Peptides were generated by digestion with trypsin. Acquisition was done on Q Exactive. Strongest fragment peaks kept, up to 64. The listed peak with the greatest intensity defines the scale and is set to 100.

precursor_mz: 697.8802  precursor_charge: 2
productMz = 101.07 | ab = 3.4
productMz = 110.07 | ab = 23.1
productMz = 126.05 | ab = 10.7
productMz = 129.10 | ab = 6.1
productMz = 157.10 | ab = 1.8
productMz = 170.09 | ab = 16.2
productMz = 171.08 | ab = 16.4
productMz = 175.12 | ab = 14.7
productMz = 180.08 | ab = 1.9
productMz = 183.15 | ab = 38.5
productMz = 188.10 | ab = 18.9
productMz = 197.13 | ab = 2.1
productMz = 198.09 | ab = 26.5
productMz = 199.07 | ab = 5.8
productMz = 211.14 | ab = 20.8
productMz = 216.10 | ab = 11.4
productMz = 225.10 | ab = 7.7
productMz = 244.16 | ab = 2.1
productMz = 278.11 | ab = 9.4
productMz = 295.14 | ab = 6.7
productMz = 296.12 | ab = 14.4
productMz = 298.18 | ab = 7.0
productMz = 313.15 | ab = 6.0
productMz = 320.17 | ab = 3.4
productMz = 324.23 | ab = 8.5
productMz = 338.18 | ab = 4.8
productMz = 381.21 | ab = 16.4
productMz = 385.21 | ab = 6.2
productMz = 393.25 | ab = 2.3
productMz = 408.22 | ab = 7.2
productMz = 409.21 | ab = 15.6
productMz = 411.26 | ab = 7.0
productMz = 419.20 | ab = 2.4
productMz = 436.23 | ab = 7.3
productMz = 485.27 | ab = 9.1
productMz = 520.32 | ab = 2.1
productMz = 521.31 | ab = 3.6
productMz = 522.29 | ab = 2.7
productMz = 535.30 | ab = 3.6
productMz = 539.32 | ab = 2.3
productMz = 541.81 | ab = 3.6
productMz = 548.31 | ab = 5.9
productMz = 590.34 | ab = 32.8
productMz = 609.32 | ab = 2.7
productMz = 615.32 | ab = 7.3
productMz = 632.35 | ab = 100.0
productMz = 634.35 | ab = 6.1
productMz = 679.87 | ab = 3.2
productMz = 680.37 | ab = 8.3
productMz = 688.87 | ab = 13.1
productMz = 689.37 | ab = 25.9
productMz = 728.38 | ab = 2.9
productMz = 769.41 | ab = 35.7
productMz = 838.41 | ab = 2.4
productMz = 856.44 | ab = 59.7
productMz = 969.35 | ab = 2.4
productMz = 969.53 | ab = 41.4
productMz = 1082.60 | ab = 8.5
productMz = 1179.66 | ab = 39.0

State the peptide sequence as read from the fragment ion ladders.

The precursor ion at m/z 697.8802 carries charge 2+, so its neutral mass is 1393.746 Da.

Here is the y series, read from the C-terminus and starting from water plus a proton (19.018):
y1 175.12: +156.10 = R
y3 436.23: +261.11 = a gap that fits F + N (order open)
y4 535.30: +99.07 = V
y5 632.35: +97.05 = P
y6 769.41: +137.06 = H
y7 856.44: +87.03 = S
y8 969.53: +113.09 = L/I
y9 1082.60: +113.07 = L/I
y10 1179.66: +97.06 = P
MH+ exceeds the last y ion by 215.09, corresponding to a gap that fits N + T, or Q + S (order open)

b series read N-terminus first; origin at a proton (1.007):
b2 216.10: +215.09 = a gap that fits N + T, or Q + S (order open)
b3 313.15: +97.05 = P
b5 539.32: +226.17 = possibly L/I + L/I

Reading, N- to C-terminus: (215.09 Da)PLLSHPV(261.11 Da)R (unresolved stretches are given as masses). Any L could be I.

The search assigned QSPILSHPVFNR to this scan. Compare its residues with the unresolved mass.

215.09 = QS (calculated 215.091)
261.11 = FN (calculated 261.111)
Total: 1393.747 Da calculated, 1393.746 Da from the precursor.

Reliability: secure
Peak assignments: 101.07: a1 | 110.07: imm(H) | 175.12: y1 | 183.15: PI-CO internal | 188.10: a2 | 197.13: PV internal | 198.09: b2-H2O | 199.07: b2-NH3 | 211.14: PI internal | 216.10: b2 | 225.10: SH internal | 295.14: b3-H2O | 296.12: b3-NH3 | 298.18: SPI internal | 313.15: b3 | 324.23: PIL internal | 385.21: y6 2+ | 408.22: b4-H2O | 409.21: b4-NH3 | 411.26: SPIL internal | 419.20: y3-NH3 | 436.23: y3 | 485.27: y8 2+ | 521.31: b5-H2O | 522.29: b5-NH3 | 535.30: y4 | 539.32: b5 | 541.81: y9 2+ | 548.31: PILSH internal | 590.34: y10 2+ | 609.32: b6-NH3 | 615.32: y5-NH3 | 632.35: y5 | 688.87: p-H2O 2+ | 689.37: p-NH3 2+ | 769.41: y6 | 856.44: y7 | 969.53: y8 | 1082.60: y9 | 1179.66: y10